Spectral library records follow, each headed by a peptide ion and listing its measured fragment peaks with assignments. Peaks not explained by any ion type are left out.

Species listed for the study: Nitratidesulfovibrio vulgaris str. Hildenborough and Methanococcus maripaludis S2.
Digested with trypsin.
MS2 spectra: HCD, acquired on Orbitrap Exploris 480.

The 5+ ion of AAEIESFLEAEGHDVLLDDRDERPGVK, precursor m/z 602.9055
(102.055,39) imm. E
(115.087,55) a2
(120.081,60) imm. F
(143.082,68) b2
(173.093,11) int AE-CO
(201.088,19) int AE
(207.114,29) int SF-CO
(215.140,57) int EI-CO
(225.124,9) int EI-H2O
(229.119,7) int LD
(235.109,16) int SF
(243.135,35) int EI
(272.125,50) b3
(343.205,16) y6^2+
(357.858,10) y9^3+
(385.212,8) b4
(478.769,11) y8^2+
(536.283,64) y9^2+
(588.644,9) y15^3+
(601.289,7) b6
(607.649,18) y16^3+
(650.342,7) y11^2+
(650.665,18) y17^3+
(674.344,73) y18^3+
(685.408,10) y6
(706.882,11) y12^2+
(717.358,100) y19^3+
(755.052,92) y20^3+
(804.079,29) y21^3+
(813.929,27) y14^2+
(833.091,47) y22^3+
(876.103,26) y23^3+
(882.461,14) y15^2+
(910.971,33) y16^2+
(975.493,21) y17^2+
(1011.013,34) y18^2+
(1075.539,23) y19^2+
(1132.079,9) y20^2+
Chance of being right: 0.99

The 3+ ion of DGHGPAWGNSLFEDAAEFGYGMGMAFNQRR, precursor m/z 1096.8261
(110.072,49) imm. H
(120.081,9) imm. F
(136.076,7) imm. Y
(175.120,14) y1
(195.089,14) int GH
(282.120,10) a3
(292.105,25) b3-H2O
(310.116,89) b3
(339.143,7) a4
(367.137,75) b4
(507.235,7) a6
(517.217,6) b6-H2O
(535.228,36) b6
(584.283,8) y10^2+
(693.311,17) a7
(703.305,8) b7-H2O
(721.308,37) b7
(767.859,18) y13^2+
(778.340,8) b8
(832.394,8) y14^2+
(867.900,6) y15^2+
(903.419,48) y16^2+
(960.928,10) y17^2+
(993.791,7) y27^3+
(994.130,18) y27^3+ M+1
(1025.454,10) y18^2+
(1039.478,58) y28^3+
(1090.825,55) precursor-H2O^3+
(1098.987,20) y19^2+
(1150.545,6) y10-NH3
(1155.540,10) y20^2+
(1199.053,14) y21^2+
(1199.552,22) y21^2+ M+1
(1284.584,100) y23^2+
(1370.634,7) y12-NH3
(1377.626,49) y24^2+
(1413.148,13) y25^2+
(1453.155,7) y26-NH3^2+
(1461.670,86) y26^2+
(1481.678,15) y27-NH3^2+
(1490.177,95) y27^2+
Chance of being right: 0.99

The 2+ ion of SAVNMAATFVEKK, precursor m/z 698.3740
(104.053,7) imm. M
(129.103,24) y1-H2O
(130.087,5) y1-NH3
(131.082,22) a2
(143.118,11) int AV-CO
(147.114,11) y1
(159.077,40) b2
(171.113,9) int AV
(214.120,24) int VN
(218.097,7) int NM-CO
(240.135,9) b3-H2O
(246.092,11) int NM
(258.146,25) b3
(275.209,18) y2
(317.129,6) int NMA
(355.160,4) b4-NH3
(372.189,22) b4
(386.244,7) y3-H2O
(404.253,14) y3
(486.203,6) b5-NH3
(503.230,11) b5
(503.323,10) y4
(512.780,6) y9^2+
(557.241,4) b6-NH3
(569.803,22) y10^2+
(574.268,5) b6
(610.824,4) y11-NH3^2+
(619.337,22) y11^2+
(650.393,14) y5
(689.364,7) precursor-H2O^2+
(689.857,10) precursor-NH3^2+
(751.439,27) y6
(822.476,61) y7
(893.514,100) y8
(1024.554,51) y9
(1121.573,10) y10-NH3
(1138.598,76) y10
(1220.642,4) y11-NH3
(1237.667,11) y11
Chance of being right: 0.99

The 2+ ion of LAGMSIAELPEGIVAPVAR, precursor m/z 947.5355
(175.120,10) y1
(185.130,7) b2
(242.150,13) b3
(442.214,7) b5-H2O
(442.282,13) y4
(460.220,21) b5
(513.326,8) y5
(573.309,7) b6
(644.348,6) b7
(755.381,7) b8-H2O
(773.393,8) b8
(782.501,7) y8
(1008.588,100) y10
(1121.677,22) y11
(1250.720,19) y12
(1321.755,28) y13
(1434.825,6) y14
Chance of being right: 0.99